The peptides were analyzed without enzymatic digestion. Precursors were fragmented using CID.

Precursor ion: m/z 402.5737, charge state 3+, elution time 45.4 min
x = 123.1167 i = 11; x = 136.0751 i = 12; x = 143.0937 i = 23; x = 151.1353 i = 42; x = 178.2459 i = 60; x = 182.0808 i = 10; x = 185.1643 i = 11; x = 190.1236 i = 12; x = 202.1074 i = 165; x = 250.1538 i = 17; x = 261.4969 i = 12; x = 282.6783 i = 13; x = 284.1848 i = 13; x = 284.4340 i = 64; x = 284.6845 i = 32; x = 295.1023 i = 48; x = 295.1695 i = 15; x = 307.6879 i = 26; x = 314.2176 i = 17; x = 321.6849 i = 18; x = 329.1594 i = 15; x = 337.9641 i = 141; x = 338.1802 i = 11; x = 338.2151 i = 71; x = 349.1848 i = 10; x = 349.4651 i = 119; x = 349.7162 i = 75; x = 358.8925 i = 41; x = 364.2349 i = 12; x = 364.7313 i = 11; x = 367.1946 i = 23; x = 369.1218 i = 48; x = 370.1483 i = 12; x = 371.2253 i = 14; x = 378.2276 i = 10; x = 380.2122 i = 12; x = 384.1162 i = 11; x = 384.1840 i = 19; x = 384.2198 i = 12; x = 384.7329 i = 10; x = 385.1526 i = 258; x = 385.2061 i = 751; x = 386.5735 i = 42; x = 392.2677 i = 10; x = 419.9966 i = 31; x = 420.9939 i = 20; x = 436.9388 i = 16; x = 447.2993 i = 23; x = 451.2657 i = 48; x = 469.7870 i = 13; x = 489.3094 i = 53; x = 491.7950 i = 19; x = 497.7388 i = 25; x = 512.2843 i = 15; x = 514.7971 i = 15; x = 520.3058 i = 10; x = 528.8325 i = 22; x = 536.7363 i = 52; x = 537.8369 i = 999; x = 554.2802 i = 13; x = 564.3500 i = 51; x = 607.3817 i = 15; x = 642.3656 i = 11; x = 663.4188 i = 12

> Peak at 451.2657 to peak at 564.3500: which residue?
Taking the difference yields 113.0843, in agreement with leucine or isoleucine (L/I), residue mass 113.0841.

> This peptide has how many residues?
A total of 10 residues.

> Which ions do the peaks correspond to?
136.0751,imm. Y
182.0808,y1
282.6783,y4(2+)
321.6849,b6(2+)
338.1802,y2
358.8925,y9(3+)
378.2276,b7(2+)
451.2657,y3
489.3094,y8(2+)
528.8325,y9-H2O(2+)
537.8369,y9(2+)
564.3500,y4
642.3656,b6
663.4188,y5

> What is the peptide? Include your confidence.
MPSKVVILRY
Probability: 0.99